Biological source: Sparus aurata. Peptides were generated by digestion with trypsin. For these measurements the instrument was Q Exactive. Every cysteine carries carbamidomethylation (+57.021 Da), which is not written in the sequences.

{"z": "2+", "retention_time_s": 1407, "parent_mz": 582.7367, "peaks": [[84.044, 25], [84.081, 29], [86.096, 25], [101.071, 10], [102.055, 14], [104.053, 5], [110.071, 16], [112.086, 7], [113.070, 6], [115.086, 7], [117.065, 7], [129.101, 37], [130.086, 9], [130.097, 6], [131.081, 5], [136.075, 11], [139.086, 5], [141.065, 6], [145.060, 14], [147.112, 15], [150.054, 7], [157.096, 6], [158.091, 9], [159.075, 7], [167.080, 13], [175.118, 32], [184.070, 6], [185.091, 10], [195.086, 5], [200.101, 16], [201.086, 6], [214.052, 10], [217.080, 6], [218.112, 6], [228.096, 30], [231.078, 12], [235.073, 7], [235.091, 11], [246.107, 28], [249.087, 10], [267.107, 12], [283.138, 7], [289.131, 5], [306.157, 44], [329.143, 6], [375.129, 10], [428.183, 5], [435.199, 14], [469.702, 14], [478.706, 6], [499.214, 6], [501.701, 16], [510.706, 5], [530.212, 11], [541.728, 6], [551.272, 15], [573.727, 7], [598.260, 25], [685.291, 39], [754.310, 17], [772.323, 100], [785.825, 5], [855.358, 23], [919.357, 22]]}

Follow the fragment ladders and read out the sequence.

The precursor at m/z 582.7367, charge 2+, has a neutral mass of 1163.459 Da.

The y series is read from the C-terminus and starts from water plus a proton (19.018):
y1 175.118: +156.100 = R
y2 306.157: +131.039 = M
y3 435.199: +129.042 = E
y4 598.260: +163.061 = Y
y5 685.291: +87.031 = S
y6 772.323: +87.032 = S
y7 919.357: +147.034 = M(+15.99)
Difference between MH+ and the last y ion: 245.11 = an unassigned stretch

In the b series, reading runs from the N-terminus and begins at a proton (1.007):
b2 145.060: +144.053 = possibly G + S
b3 246.107: +101.047 = T

These steps get as far as {144.053}TM(ox)SSYEMR, leaving the gaps open.

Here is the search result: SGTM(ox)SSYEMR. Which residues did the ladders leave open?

- SG: calculated 144.053, observed 144.053
Peptide mass: 1163.459 Da (calculated).

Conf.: near certain, 99%
Matched peaks:
- 84.04: immonium E-H2O
- 102.06: immonium E
- 104.05: immonium M
- 112.09: immonium R-NH3
- 117.07: a2+
- 131.08: internal GT-CO
- 136.08: immonium Y
- 141.07: internal GT-H2O
- 145.06: b2+
- 158.09: y1-NH3+
- 159.08: internal GT
- 175.12: y1+
- 218.11: a3+
- 228.10: b3-H2O+
- 231.08: internal TM(ox)-H2O
- 235.07: internal M(ox)S
- 246.11: b3+
- 249.09: internal TM(ox)
- 289.13: y2-NH3+
- 306.16: y2+
- 329.14: b4-CH4SO+
- 375.13: b4-H2O+
- 435.20: y3+
- 478.71: y8-CH4SO++
- 501.70: y8-H2O++
- 510.71: y8++
- 530.21: y9-H2O++
- 573.73: p-H2O++
- 598.26: y4+
- 685.29: y5+
- 754.31: y6-H2O+
- 772.32: y6+
- 855.36: y7-CH4SO+
- 919.36: y7+